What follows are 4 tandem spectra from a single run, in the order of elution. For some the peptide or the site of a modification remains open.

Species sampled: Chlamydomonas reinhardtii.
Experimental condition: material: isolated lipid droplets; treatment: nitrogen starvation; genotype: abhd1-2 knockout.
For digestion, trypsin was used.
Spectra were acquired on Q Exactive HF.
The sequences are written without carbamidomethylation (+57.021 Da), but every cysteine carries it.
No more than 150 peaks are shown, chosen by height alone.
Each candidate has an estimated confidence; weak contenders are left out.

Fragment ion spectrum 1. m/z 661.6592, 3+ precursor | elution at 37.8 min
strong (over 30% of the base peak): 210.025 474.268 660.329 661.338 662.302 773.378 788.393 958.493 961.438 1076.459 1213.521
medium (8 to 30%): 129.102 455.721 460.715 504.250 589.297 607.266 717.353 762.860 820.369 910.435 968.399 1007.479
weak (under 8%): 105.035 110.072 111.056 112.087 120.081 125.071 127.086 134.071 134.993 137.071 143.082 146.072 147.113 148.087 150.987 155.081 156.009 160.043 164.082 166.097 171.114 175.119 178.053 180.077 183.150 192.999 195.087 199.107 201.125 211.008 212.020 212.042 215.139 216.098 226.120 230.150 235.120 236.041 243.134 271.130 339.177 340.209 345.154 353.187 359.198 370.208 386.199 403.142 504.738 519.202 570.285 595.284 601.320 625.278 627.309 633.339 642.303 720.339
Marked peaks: y1 +K (147.113) | y6 (570.285) | y7 +G (627.309) | y11 (961.438) | y12 +D (1076.459) | y13 +H (1213.521) | y13++ (607.266) | y16++ +PTI (762.860) | y17++ +D (820.369) | b2 +TK (230.150) | y1-H2O (129.102) | immonium H (110.072)
Ranked matches:
1. TKIDPTIHDGGGYGPGGPDK via the M+1 peak: 0.90

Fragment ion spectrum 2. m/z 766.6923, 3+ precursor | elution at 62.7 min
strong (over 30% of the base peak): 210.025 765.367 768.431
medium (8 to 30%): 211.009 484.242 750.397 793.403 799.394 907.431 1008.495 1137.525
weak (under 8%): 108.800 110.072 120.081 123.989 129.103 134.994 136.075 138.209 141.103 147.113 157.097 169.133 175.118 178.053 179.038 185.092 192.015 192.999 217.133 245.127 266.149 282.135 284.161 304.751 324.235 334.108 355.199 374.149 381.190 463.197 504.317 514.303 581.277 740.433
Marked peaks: y1 +K (147.113) | y5 (504.317) | y8 +SSD (793.403) | y10 +SQ (1008.495) | y11 +E (1137.525) | y17++ (907.431) | b2 +SP (185.092) | b3 +V (284.161) | b4 +A (355.199) | b5 +E (484.242) | b8 +PFA (799.394) | y1-H2O (129.103) | b3-H2O (266.149) | a2 (157.097) | int AM(+15.99)D (334.108) | immonium F (120.081)
Ranked matches:
1. SPVAEPFAM(+15.99)DVESQSSDGAKTK via the M+1 peak: 0.90

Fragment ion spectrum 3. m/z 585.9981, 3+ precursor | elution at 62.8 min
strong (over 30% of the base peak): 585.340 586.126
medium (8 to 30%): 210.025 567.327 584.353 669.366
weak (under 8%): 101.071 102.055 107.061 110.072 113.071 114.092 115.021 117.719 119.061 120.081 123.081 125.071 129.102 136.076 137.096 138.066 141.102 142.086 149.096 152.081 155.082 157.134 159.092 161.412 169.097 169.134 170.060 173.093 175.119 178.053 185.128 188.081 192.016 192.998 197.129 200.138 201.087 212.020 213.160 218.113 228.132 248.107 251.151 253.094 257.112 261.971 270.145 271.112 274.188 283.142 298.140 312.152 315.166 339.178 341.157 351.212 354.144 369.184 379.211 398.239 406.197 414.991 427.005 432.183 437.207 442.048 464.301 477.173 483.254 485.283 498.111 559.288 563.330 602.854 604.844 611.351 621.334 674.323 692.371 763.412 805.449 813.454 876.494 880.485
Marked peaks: y2 +AQ (218.113) | y3 +P (315.166) | y5 +PA (483.254) | y6 +K (611.351) | y9 +PAT (880.485) | b2 +LA (185.128) | b6 (563.330) | b8 +LE (805.449) | b9 +A (876.494) | y2-NH3 (201.087) | y3-NH3 (298.140) | a2 (157.134) | int PAT (270.145) | int AGLH (379.211) | int PATK (398.239) | immonium Q (101.071) | immonium E (102.055) | immonium H (110.072)
Ranked matches:
1. LAAGLHLEAPATKPAPAQ: 0.90

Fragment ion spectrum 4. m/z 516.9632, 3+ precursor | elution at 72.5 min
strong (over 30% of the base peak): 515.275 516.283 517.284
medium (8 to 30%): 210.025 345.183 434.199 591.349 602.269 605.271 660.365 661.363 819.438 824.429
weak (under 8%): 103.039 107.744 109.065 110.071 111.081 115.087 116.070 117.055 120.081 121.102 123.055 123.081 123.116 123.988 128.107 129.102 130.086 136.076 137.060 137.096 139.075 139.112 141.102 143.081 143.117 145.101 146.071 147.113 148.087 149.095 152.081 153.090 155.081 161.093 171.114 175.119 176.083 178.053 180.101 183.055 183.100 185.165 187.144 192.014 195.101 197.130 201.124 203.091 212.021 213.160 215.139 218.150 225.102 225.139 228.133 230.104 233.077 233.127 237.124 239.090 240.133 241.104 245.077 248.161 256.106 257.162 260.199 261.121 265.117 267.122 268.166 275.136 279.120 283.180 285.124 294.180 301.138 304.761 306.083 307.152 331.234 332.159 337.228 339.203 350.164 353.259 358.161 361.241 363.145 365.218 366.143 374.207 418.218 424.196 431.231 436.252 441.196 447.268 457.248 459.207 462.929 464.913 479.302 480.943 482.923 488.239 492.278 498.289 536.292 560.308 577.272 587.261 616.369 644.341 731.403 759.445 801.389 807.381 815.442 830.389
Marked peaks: y1 +K (147.113) | y2 +A (218.150) | y3 +I (331.234) | y5 +PY (591.349) | b4 (492.278) | b6 +PA (660.365) | b7 +V (759.445) | y1-H2O (129.102) | y1-NH3 (130.086) | y2-NH3 (201.124) | a3 (365.218) | immonium Y (136.076) | b6 13C (661.363)
Ranked matches:
1. KTYVPAVAQPYIAK: 0.45